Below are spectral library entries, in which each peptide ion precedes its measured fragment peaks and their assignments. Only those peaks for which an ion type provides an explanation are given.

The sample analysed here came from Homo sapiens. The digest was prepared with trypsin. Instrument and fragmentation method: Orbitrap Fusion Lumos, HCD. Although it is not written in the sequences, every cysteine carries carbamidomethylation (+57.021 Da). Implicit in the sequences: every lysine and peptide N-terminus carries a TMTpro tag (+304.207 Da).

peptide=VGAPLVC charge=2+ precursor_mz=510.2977
(179.0486, 84) y_1
(183.1493, 4) int PL-CO
(211.1441, 6) int PL
(278.1170, 21) y_2
(305.2146, 3) cleaved tag
(310.2125, 2) int PLV
(376.2884, 5) a_1
(404.2833, 17) b_1
(461.3048, 17) b_2
(488.2536, 3) y_4
(504.3470, 11) a_3
(532.3419, 100) b_3
(629.3946, 8) b_4
(714.4833, 19) a_5
(742.4781, 58) b_5
(813.5518, 4) a_6
(841.5460, 7) b_6
Assignment confidence: 0.99

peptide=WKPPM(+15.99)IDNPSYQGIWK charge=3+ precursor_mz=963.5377
(305.2144, 21) cleaved tag
(451.3206, 64) y_1
(462.3021, 26) b_2++
(463.2994, 11) a_1
(491.2946, 26) b_1
(632.8724, 11) b_5++
(637.3998, 100) y_2
(684.3017, 10) int PPM(+15.99)IDN
(746.9283, 15) b_7++
(747.4292, 21) b_7++ isotope
(750.4841, 19) y_3
(803.9497, 35) b_8++
(807.5058, 58) y_4
(852.4777, 10) b_9++
(895.6011, 9) a_2
(918.5389, 15) y_5-NH3
(923.5965, 89) b_2
(935.5638, 24) y_5
(1098.6274, 16) y_6
(1185.6575, 9) y_7
(1396.7533, 14) y_9
Assignment confidence: 0.95